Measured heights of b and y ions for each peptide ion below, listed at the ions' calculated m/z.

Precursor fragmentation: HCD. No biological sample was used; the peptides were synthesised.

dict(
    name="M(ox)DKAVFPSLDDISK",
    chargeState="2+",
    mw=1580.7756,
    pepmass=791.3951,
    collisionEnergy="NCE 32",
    ms2=[(147.113, 14, "y1"), (234.145, 41, "y2"), (263.070, 20, "b2"), (347.229, 14, "y3"), (391.165, 19, "b3"), (462.202, 35, "b4"), (462.256, 15, "y4"), (561.270, 35, "b5"), (577.283, 14, "y5"), (618.284, 2, "b11^2"), (660.364, 10, "y12^2"), (690.367, 8, "y6"), (708.339, 35, "b6"), (717.877, 1, "y13^2"), (777.399, 10, "y7"), (805.391, 1, "b7"), (874.452, 100, "y8"), (892.423, 4, "b8"), (1005.507, 2, "b9"), (1021.520, 70, "y9"), (1120.589, 30, "y10"), (1191.626, 30, "y11"), (1235.561, 11, "b11"), (1319.721, 3, "y12"), (1348.645, 3, "b12"), (1434.747, 1, "y13"), (1435.677, 2, "b13")]
)

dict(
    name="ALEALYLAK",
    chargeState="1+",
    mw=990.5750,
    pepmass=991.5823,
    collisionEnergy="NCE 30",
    ms2=[(147.113, 9, "y1"), (185.128, 21, "b2"), (218.150, 16, "y2"), (314.171, 51, "b3"), (331.234, 39, "y3"), (385.208, 100, "b4"), (494.297, 58, "y4"), (498.292, 80, "b5"), (607.381, 18, "y5"), (661.356, 74, "b6"), (678.419, 19, "y6"), (774.440, 25, "b7"), (807.461, 8, "y7"), (845.477, 8, "b8")]
)

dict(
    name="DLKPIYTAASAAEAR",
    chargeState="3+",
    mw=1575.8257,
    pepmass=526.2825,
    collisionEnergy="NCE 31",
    ms2=[(175.119, 12, "y1"), (223.622, 2, "y4^2"), (229.118, 11, "b2"), (246.156, 40, "y2"), (259.140, 4, "y5^2"), (302.656, 9, "y6^2"), (338.175, 3, "y7^2"), (365.710, 2, "b6^2"), (375.199, 25, "y3"), (416.234, 15, "b7^2"), (446.236, 89, "y4"), (451.753, 8, "b8^2"), (454.266, 1, "b4"), (487.271, 3, "b9^2"), (517.273, 61, "y5"), (530.787, 2, "b10^2"), (567.350, 24, "b5"), (601.824, 3, "b12^2"), (604.305, 100, "y6"), (674.865, 2, "y13^2"), (675.342, 55, "y7"), (730.413, 20, "b6"), (731.407, 7, "y14^2"), (746.379, 19, "y8"), (831.461, 15, "b7"), (847.427, 5, "y9"), (902.498, 13, "b8"), (973.535, 3, "b9")]
)

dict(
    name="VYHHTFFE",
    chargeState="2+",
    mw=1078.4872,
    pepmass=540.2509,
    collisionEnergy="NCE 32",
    ms2=[(148.060, 69, "y1"), (263.139, 16, "b2"), (295.129, 100, "y2"), (319.656, 17, "b5^2"), (393.190, 23, "b6^2"), (400.198, 37, "b3"), (537.257, 25, "b4"), (638.305, 44, "b5"), (680.304, 18, "y5"), (785.373, 47, "b6"), (817.363, 29, "y6"), (980.426, 13, "y7")]
)

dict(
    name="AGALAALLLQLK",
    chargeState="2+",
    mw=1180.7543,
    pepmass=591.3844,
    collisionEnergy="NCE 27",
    ms2=[(129.066, 6, "b2"), (147.113, 9, "y1"), (200.103, 46, "b3"), (260.197, 13, "y2"), (313.187, 38, "b4"), (384.224, 42, "b5"), (388.255, 25, "y3"), (455.261, 31, "b6"), (491.837, 6, "y9^2"), (501.340, 46, "y4"), (527.355, 1, "y10^2"), (568.345, 23, "b7"), (614.424, 46, "y5"), (681.429, 16, "b8"), (727.508, 54, "y6"), (794.513, 7, "b9"), (798.545, 100, "y7"), (869.582, 99, "y8"), (922.572, 3, "b10"), (982.666, 13, "y9"), (1035.656, 2, "b11"), (1053.703, 2, "y10"), (1110.724, 1, "y11")]
)

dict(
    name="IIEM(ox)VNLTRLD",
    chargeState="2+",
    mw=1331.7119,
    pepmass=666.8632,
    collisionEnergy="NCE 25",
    ms2=[(134.045, 4, "y1"), (227.175, 100, "b2"), (247.129, 25, "y2"), (356.218, 33, "b3"), (403.230, 41, "y3"), (503.253, 26, "b4"), (504.278, 70, "y4"), (543.802, 17, "b9^2"), (553.779, 19, "y9^2"), (600.344, 3, "b10^2"), (602.322, 22, "b5"), (610.321, 2, "y10^2"), (617.362, 26, "y5"), (716.365, 6, "b6"), (731.405, 67, "y6"), (829.449, 7, "b7"), (830.473, 41, "y7"), (977.508, 19, "y8"), (1086.598, 4, "b9"), (1106.551, 29, "y9")]
)

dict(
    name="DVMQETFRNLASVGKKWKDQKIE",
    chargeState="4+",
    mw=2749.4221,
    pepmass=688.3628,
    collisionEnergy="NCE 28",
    ms2=[(148.060, 12, "y1"), (215.103, 31, "b2"), (261.145, 4, "y2"), (316.171, 6, "y7^3"), (346.143, 4, "b3"), (474.202, 4, "b4"), (517.298, 2, "y4"), (561.256, 4, "b9^2"), (617.798, 6, "b10^2"), (630.359, 6, "y10^2"), (632.325, 4, "y5"), (634.030, 2, "y16^3"), (679.893, 6, "y11^2"), (683.053, 8, "y17^3"), (716.736, 10, "y18^3"), (723.409, 15, "y12^2"), (758.928, 17, "y13^2"), (759.750, 38, "y19^3"), (760.420, 21, "y6"), (802.436, 50, "y20^3"), (846.116, 100, "y21^3")]
)

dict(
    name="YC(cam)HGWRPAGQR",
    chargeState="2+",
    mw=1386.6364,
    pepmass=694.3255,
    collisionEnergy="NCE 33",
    ms2=[(175.119, 97, "y1"), (303.178, 12, "y2"), (324.101, 21, "b2"), (461.160, 39, "b3"), (464.249, 20, "y8^2"), (518.182, 12, "b4"), (528.289, 100, "y5"), (532.779, 74, "y9^2"), (607.270, 9, "b10^2"), (612.794, 20, "y10^2"), (704.261, 16, "b5"), (860.362, 53, "b6"), (927.491, 12, "y8"), (1028.452, 12, "b8"), (1085.473, 8, "b9"), (1213.532, 51, "b10")]
)

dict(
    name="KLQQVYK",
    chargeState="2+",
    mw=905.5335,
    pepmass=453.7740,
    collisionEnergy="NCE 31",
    ms2=[(147.113, 100, "y1"), (310.176, 82, "y2"), (409.245, 14, "y3"), (498.303, 14, "b4"), (537.303, 16, "y4"), (597.372, 43, "b5"), (665.362, 52, "y5"), (760.435, 18, "b6"), (778.446, 93, "y6")]
)

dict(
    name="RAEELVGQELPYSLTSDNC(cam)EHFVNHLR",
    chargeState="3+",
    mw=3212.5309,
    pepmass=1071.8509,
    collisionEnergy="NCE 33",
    ms2=[(175.119, 29, "y1"), (288.203, 17, "y2"), (349.695, 6, "b6^2"), (357.188, 4, "b3"), (425.262, 16, "y3"), (461.754, 13, "y7^2"), (486.231, 12, "b4"), (506.757, 17, "b9^2"), (539.305, 34, "y4"), (599.315, 29, "b5"), (606.291, 3, "y9^2"), (611.825, 4, "b11^2"), (638.373, 31, "y5"), (663.312, 4, "y10^2"), (698.383, 46, "b6"), (720.826, 4, "y11^2"), (755.405, 18, "b7"), (764.341, 9, "y12^2"), (785.442, 41, "y6"), (883.463, 25, "b8"), (922.501, 27, "y7"), (1012.506, 100, "b9"), (1044.981, 6, "y17^2"), (1051.543, 11, "y8"), (1125.590, 75, "b10"), (1211.574, 10, "y9"), (1325.617, 14, "y10"), (1385.706, 5, "b12"), (1440.644, 7, "y11"), (1527.676, 17, "y12"), (1628.723, 13, "y13"), (1741.807, 4, "y14"), (1828.839, 5, "y15")]
)

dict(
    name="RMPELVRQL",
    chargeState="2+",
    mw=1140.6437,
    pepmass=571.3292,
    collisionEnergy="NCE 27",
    ms2=[(132.102, 17, "y1"), (260.160, 21, "y2"), (288.149, 43, "b2"), (363.702, 7, "b6^2"), (427.758, 25, "y7^2"), (441.753, 100, "b7^2"), (505.782, 59, "b8^2"), (514.244, 50, "b4"), (627.328, 41, "b5"), (628.414, 42, "y5"), (726.397, 64, "b6"), (854.509, 97, "y7"), (985.550, 65, "y8")]
)

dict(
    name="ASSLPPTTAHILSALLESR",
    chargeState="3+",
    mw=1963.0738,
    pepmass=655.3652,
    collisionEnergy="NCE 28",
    ms2=[(159.076, 3, "b2"), (246.108, 3, "b3"), (262.151, 2, "y2"), (359.193, 2, "b4"), (504.278, 2, "y4"), (617.362, 1, "y5"), (688.399, 1, "y6"), (754.925, 10, "y14^2"), (775.431, 4, "y7"), (803.452, 100, "y15^2"), (859.994, 2, "y16^2"), (888.515, 4, "y8"), (903.510, 4, "y17^2"), (1001.599, 1, "y9")]
)

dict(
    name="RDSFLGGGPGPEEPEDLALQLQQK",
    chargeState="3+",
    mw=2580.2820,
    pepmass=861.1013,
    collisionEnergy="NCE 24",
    ms2=[(147.113, 8, "y1"), (272.135, 2, "b2"), (275.171, 12, "y2"), (379.232, 2, "y6^2"), (395.696, 2, "b8^2"), (403.230, 19, "y3"), (444.222, 2, "b9^2"), (472.733, 4, "b10^2"), (506.236, 8, "b4"), (516.314, 30, "y4"), (521.259, 4, "b11^2"), (585.781, 23, "b12^2"), (619.320, 37, "b5"), (641.854, 100, "y11^2"), (644.373, 34, "y5"), (650.302, 45, "b13^2"), (676.341, 12, "b6"), (698.828, 3, "b14^2"), (706.375, 6, "y12^2"), (733.363, 18, "b7"), (757.457, 41, "y6"), (763.350, 6, "b15^2"), (790.384, 64, "b8"), (819.423, 23, "y14^2"), (820.863, 26, "b16^2"), (828.494, 47, "y7"), (877.405, 24, "b17^2"), (887.437, 6, "b9"), (896.460, 33, "y16^2"), (912.924, 34, "b18^2"), (924.971, 9, "y17^2"), (941.578, 15, "y8"), (944.458, 49, "b10"), (953.481, 3, "y18^2"), (969.466, 11, "b19^2"), (981.992, 8, "y19^2"), (1033.495, 12, "b20^2"), (1038.534, 2, "y20^2"), (1056.605, 17, "y9"), (1090.037, 8, "b21^2"), (1154.066, 5, "b22^2"), (1170.554, 18, "b12"), (1185.647, 8, "y10"), (1218.095, 3, "b23^2"), (1282.700, 86, "y11"), (1299.596, 70, "b13"), (1411.743, 8, "y12"), (1525.692, 1, "b15"), (1540.785, 1, "y13"), (1637.838, 2, "y14"), (1640.719, 1, "b16"), (1694.859, 1, "y15"), (1824.840, 1, "b18")]
)